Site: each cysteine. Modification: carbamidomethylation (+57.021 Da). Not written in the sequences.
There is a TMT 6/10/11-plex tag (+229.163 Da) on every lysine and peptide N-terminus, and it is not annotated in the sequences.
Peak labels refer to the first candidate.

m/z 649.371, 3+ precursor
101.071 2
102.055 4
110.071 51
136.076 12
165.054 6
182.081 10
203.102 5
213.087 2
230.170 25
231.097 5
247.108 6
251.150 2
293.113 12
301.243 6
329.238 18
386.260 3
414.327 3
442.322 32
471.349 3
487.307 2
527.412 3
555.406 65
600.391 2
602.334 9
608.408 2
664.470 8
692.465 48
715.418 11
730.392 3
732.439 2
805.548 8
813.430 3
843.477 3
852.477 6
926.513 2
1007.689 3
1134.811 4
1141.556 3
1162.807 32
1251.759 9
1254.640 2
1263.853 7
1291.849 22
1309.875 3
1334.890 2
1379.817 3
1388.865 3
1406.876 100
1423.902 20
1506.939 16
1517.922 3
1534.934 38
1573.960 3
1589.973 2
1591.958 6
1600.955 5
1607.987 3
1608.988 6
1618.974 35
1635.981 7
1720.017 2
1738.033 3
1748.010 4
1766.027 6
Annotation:
182.081 → y1 +Y
1141.556 → y7
1254.640 → y8 +L
329.238 → b1 +V
442.322 → b2 +I
555.406 → b3 +L
692.465 → b4 +H
805.548 → b5 +L
1162.807 → b6 +K
1291.849 → b7 +E
1406.876 → b8 +D
1534.934 → b9 +Q
1635.981 → b10 +T
293.113 → y2-H2O
1388.865 → b8-H2O
1748.010 → b11-NH3
301.243 → a1
414.327 → a2
527.412 → a3
664.470 → a4
1134.811 → a6
1263.853 → a7
1506.939 → a9
1607.987 → a10
203.102 → int(TE-CO)
213.087 → int(TE-H2O)
231.097 → int(TE)
251.150 → int(LH)
471.349 → int(LK)
487.307 → int(KE)
600.391 → int(LKE)
602.334 → int(KED)
608.408 → int(HLK)
715.418 → int(LKED)
730.392 → int(KEDQ)
101.071 → Q immonium
102.055 → E immonium
110.071 → H immonium
136.076 → Y immonium
230.170 → whole tag
Best match: VILHLKEDQTEY (confidence 99%)
Mods: only the fixed ones | Intensity explained: 81% | Cleavages seen: 11 of 11 | Neutral mass: 1945.091 Da | Residues whose order the peaks leave open: none

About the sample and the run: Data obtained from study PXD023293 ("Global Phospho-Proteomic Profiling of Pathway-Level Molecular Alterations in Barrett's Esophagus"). Sampled organism(s): Homo sapiens. Experimental condition: material: esophageal biopsy; multiplexed: Barrett's esophagus, paired adjacent normal and non-Barrett's control biopsies. Peptides were produced with trypsin as the protease. Recorded on Q Exactive HF-X. The software merged each recognised isotope cluster into one peak at charge 1.